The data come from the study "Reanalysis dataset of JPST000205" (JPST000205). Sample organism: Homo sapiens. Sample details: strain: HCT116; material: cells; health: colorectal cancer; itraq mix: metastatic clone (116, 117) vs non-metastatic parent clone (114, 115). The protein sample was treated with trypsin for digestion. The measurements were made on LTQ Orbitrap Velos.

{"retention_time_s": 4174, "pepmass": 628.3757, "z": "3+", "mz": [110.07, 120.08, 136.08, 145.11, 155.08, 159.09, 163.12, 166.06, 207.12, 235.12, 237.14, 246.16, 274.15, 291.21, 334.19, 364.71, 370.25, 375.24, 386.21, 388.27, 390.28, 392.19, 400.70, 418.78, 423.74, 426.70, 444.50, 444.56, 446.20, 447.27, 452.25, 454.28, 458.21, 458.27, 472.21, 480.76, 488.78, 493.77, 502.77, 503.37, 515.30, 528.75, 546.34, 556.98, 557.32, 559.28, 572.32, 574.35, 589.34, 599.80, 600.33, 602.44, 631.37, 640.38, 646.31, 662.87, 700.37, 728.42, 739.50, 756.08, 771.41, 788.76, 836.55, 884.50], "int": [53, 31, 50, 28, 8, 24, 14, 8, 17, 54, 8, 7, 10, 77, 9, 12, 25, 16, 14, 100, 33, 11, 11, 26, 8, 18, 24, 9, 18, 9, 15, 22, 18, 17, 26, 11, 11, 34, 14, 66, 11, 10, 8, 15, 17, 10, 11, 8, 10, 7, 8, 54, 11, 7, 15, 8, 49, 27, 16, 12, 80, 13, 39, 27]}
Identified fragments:
291.21  y1 +K[+144.1021]
390.28  y2 +V
503.37  y3 +L
602.44  y4 +V
739.50  y5 +H
370.25  y5++
836.55  y6 +P
418.78  y6++
274.15  b1 +[+144.1021]-E
458.27  b3 +AL
515.30  b4 +G
572.32  b5 +G
700.37  b6 +Q
771.41  b7 +A
884.50  b8 +L
246.16  a1
207.12  int. PH-CO
235.12  int. PH
237.14  int. HV
334.19  int. PHV
447.27  int. PHVL
546.34  int. PHVLV
110.07  immonium H
136.08  immonium Y
145.11  whole tag
ID: [+144.1021]-EALGGQALYPHVLVK[+144.1021], very high
Formula: C82[13C]6H143N21[15N]2O22
Calculated monoisotopic mass: 1882.0920 Da
Error: +7.0 ppm
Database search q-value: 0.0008
From protein: Heterogeneous nuclear ribonucleoprotein U-like protein 1 (HNRNPUL1, Q9BUJ2)